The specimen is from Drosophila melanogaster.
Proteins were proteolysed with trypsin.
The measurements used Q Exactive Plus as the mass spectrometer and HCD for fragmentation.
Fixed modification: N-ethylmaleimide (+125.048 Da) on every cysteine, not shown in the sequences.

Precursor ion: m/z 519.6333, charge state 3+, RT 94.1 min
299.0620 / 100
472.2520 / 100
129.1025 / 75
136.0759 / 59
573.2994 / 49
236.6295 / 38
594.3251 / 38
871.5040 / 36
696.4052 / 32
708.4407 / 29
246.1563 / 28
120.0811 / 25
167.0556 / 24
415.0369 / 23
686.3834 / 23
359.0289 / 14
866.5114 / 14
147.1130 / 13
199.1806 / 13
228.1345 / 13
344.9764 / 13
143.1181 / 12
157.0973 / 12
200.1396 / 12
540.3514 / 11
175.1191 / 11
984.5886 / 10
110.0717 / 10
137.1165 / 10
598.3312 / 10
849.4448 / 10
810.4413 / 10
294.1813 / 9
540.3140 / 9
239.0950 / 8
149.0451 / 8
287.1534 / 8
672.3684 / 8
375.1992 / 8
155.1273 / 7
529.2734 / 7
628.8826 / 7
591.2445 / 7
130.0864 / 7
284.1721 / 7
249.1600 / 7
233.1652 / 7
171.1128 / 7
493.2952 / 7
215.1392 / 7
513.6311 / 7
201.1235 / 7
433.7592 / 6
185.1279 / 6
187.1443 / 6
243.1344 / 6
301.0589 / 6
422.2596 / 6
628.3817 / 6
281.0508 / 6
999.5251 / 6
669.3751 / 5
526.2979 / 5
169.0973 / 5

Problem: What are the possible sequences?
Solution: AKLNLPAYLTPEAR
Conf.: 0.99

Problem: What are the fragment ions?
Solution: 136.08 [Imm-Y], 169.10 [int(PA)], 175.12 [y1], 187.14 [int(LT-CO)], 200.14 [b2], 215.14 [int(LT)], 228.13 [int(LN)], 236.63 [y4 2+], 246.16 [y2], 287.15 [y5 2+], 375.20 [y3], 472.25 [y4], 513.63 [p-H2O 3+], 540.35 [b5], 573.30 [y5], 686.38 [y6], 708.44 [b7], 849.44 [y7], 871.50 [b8], 984.59 [b9], 999.53 [y9-H2O]
Probable second peptide in the scan: M[Oxidation]TDLGGVGLGLELHK [z=3] - 147.11 [y1], 284.17 [y2], 526.30 [y4], 591.24 [b6], 696.41 [y6], 866.51 [y8]